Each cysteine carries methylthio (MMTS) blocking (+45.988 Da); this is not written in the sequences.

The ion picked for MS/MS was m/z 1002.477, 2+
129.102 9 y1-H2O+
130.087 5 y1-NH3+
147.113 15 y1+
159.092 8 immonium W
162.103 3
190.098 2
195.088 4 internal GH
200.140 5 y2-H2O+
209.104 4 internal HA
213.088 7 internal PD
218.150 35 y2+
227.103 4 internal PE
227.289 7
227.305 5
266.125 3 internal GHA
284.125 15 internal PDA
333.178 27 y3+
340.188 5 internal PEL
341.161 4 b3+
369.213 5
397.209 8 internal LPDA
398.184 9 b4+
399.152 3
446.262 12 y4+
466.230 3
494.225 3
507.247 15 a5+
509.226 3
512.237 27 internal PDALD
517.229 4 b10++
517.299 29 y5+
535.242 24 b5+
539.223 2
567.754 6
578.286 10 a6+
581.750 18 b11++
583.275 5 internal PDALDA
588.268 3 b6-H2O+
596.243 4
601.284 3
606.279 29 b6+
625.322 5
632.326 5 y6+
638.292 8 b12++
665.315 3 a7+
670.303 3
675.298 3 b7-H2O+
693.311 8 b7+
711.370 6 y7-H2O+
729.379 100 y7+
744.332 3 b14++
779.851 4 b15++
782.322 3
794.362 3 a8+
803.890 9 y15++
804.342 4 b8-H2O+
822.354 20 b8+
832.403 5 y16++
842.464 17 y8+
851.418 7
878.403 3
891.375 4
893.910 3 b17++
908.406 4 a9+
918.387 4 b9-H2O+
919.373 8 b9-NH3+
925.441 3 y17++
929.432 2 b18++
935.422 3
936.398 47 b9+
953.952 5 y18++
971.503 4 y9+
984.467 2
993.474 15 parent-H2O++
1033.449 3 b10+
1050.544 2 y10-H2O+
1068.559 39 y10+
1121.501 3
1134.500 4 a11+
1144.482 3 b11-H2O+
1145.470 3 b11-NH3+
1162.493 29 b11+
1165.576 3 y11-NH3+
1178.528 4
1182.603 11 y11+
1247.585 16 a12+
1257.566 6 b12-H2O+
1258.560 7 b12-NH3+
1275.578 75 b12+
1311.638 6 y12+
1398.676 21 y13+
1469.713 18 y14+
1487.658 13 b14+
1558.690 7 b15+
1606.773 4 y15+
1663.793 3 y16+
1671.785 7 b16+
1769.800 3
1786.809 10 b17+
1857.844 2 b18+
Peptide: PGWGHASENPELPDALDAK
Match probability: 0.99
Explained intensity: 92% | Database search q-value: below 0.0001 | Residues the ladder does not order: none

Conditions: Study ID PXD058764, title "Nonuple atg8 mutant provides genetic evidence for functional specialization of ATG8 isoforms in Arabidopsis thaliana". Sample from Arabidopsis thaliana. Sample details: strain: Col-0; material: seedlings, 7-day-old; extract: streptavidin pull-down of biotinylated proteins, on-bead trypsin digest. Proteolytic enzyme: trypsin. Spectra were recorded on Orbitrap Exploris 480 using HCD fragmentation.